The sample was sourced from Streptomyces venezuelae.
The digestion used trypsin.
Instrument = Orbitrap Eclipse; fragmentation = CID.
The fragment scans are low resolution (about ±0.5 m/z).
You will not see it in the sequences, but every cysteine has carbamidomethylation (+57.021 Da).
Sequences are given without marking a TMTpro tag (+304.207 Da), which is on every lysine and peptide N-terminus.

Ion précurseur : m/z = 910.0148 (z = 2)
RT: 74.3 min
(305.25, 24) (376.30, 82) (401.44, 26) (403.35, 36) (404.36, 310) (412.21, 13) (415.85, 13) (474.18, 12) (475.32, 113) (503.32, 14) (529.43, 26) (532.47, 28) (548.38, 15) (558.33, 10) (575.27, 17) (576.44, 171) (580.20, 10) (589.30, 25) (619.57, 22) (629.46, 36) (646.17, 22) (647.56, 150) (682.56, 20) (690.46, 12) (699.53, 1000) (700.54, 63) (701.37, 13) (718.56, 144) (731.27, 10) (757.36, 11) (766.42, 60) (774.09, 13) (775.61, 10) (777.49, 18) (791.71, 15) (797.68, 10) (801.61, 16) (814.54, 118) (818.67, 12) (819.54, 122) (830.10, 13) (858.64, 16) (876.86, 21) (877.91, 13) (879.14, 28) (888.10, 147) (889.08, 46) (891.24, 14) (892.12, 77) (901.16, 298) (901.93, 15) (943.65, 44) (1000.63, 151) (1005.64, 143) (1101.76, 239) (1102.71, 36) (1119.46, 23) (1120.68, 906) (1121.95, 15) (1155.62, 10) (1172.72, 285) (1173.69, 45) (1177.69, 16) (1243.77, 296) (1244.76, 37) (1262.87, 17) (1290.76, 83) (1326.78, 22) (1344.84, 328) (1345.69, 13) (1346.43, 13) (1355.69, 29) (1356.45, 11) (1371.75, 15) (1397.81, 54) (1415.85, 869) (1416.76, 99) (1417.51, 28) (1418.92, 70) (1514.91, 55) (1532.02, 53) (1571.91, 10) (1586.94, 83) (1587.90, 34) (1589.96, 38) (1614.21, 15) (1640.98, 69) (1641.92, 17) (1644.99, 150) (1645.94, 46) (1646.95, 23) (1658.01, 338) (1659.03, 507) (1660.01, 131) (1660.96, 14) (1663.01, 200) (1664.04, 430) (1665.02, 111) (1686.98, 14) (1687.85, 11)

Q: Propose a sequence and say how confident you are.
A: VATAATGEDGLQLLR - confident, 99%

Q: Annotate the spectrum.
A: 401.44 (y3+) | 529.43 (y4+) | 699.53 (y6+) | 814.54 (y7+) | 943.65 (y8+) | 1000.63 (y9+) | 1101.76 (y10+) | 1172.72 (y11+) | 1243.77 (y12+) | 1344.84 (y13+) | 1415.85 (y14+) | 404.36 (b1+) | 475.32 (b2+) | 576.44 (b3+) | 647.56 (b4+) | 718.56 (b5+) | 819.54 (b6+) | 1005.64 (b8+) | 1120.68 (b9+) | 1177.69 (b10+) | 1290.76 (b11+) | 1418.92 (b12+) | 1532.02 (b13+) | 1644.99 (b14+) | 682.56 (y6-NH3+) | 1326.78 (y13-H2O+) | 1397.81 (y14-H2O+) | 629.46 (b4-H2O+) | 1514.91 (b13-NH3+) | 376.30 (a1+) | 619.57 (a4+) | 901.16 (precursor-H2O++) | 1173.69 (y11+ M+1) | 1244.76 (y12+ M+1) | 1345.69 (y13+ M+1) | 1416.76 (y14+ M+1) | 1645.94 (b14+ M+1)

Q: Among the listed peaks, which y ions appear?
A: y3, y4, y6, y7, y8, y9, y10, y11, y12, y13 and y14.

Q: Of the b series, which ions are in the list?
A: b1, b2, b3, b4, b5, b6, b8, b9, b10, b11, b12, b13 and b14.

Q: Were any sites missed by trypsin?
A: No.